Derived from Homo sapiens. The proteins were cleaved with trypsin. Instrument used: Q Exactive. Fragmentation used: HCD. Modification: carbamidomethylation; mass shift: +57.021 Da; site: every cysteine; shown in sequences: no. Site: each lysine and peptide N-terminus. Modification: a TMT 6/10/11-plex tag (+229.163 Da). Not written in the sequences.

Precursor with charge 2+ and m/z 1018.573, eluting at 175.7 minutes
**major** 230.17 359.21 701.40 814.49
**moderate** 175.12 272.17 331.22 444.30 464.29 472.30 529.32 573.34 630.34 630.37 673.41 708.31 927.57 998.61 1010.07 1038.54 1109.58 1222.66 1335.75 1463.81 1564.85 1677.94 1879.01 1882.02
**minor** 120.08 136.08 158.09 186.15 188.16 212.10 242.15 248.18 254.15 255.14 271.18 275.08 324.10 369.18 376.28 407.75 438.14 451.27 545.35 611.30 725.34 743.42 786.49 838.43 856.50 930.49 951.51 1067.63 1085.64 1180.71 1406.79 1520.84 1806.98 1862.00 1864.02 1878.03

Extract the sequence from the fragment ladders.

Since the precursor at m/z 1018.573 has charge 2+, its neutral mass is 2035.131 Da.

y series, C-terminal end first, starting from the mass of water plus a proton (19.018):
y1 175.12: +156.10 = R
y3 451.27: +276.15 = a gap that fits L/I + Y (order open)
y4 611.30: +160.03 = C(+57.02)
y5 725.34: +114.04 = N
y6 838.43: +113.09 = L/I
y7 951.51: +113.08 = L/I
y8 1038.54: +87.03 = S
y9 1109.58: +71.04 = A
y10 1222.66: +113.08 = L/I
y11 1335.75: +113.09 = L/I
y12 1406.79: +71.04 = A
y13 1463.81: +57.02 = G
y14 1564.85: +101.04 = T
y15 1677.94: +113.09 = L/I
Intact peptide (MH+) less the final y ion: 358.20 = E with the terminal +229.16

Reading from the N-terminal end, the b series starts at a proton (1.007):
b1 359.21: +358.20 = E with the terminal +229.16
b2 472.30: +113.09 = L/I
b3 573.34: +101.04 = T
b4 630.37: +57.03 = G
b5 701.40: +71.03 = A
b6 814.49: +113.09 = L/I
b7 927.57: +113.08 = L/I
b8 998.61: +71.04 = A
b9 1085.64: +87.03 = S

That gives ELTGALLASLLNC[276.15]R; these steps do not settle the rest. L stands for leucine or isoleucine, which have the same mass.

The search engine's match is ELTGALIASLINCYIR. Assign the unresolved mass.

276.15: YI, 276.147 by calculation
Peptide mass: 2035.134 Da (calculated).

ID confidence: near certain
Marked peaks: {"136.08": "imm Y", "158.09": "y1-NH3", "175.12": "y1", "230.17": "intact tag", "242.15": "internal GAL", "271.18": "y2-NH3", "275.08": "internal NC", "324.10": "internal CY", "331.22": "a1", "359.21": "b1", "438.14": "internal NCY", "444.30": "a2", "451.27": "y3", "472.30": "b2", "545.35": "a3", "573.34": "b3", "611.30": "y4", "630.37": "b4", "673.41": "a5", "701.40": "b5", "708.31": "y5-NH3", "725.34": "y5", "786.49": "a6", "814.49": "b6", "838.43": "y6", "927.57": "b7", "951.51": "y7", "998.61": "b8", "1038.54": "y8", "1067.63": "b9-H2O", "1085.64": "b9", "1109.58": "y9", "1180.71": "b10-H2O", "1222.66": "y10", "1335.75": "y11", "1406.79": "y12", "1463.81": "y13", "1564.85": "y14", "1677.94": "y15"}